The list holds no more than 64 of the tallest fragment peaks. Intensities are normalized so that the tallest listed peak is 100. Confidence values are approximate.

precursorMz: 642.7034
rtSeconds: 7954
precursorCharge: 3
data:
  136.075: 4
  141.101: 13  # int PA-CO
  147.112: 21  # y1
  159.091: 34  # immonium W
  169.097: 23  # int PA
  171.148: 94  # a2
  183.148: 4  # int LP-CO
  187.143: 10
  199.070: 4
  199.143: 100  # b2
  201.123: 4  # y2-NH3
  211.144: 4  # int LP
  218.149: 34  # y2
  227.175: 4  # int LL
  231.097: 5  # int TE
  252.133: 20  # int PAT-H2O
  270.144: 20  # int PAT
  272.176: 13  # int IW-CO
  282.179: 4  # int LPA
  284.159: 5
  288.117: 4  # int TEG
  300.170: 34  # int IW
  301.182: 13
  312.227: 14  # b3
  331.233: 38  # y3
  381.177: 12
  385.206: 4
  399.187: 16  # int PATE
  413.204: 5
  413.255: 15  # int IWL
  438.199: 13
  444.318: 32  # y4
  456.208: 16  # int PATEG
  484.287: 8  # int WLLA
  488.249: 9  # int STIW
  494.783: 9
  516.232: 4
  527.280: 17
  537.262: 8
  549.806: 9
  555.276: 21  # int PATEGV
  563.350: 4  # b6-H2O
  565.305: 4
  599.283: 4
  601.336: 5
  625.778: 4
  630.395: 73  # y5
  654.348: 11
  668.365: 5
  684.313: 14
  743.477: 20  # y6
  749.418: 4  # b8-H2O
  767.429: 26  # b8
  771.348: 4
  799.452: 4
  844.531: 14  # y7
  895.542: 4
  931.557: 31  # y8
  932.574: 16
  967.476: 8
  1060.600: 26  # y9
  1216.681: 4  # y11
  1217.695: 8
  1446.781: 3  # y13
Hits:
1) VVLPATEGVESTIWLLAK (0.99)
Elemental formula: C90H148N20O26; Intensity explained: 80%; Bonds covered: 14 of 17; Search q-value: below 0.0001; Taxon: Glycine max; Precursor neutral mass: 1925.088 Da; Residues the ladder does not order: P4-A5, T6-E7

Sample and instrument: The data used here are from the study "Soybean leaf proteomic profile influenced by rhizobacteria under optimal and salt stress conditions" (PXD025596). Sample source (organism): Glycine max. Experimental condition: material: leaf; setting: growth chamber, vermiculite; time: 28 days after planting. The proteins had been digested by trypsin. The data come from Q Exactive HF.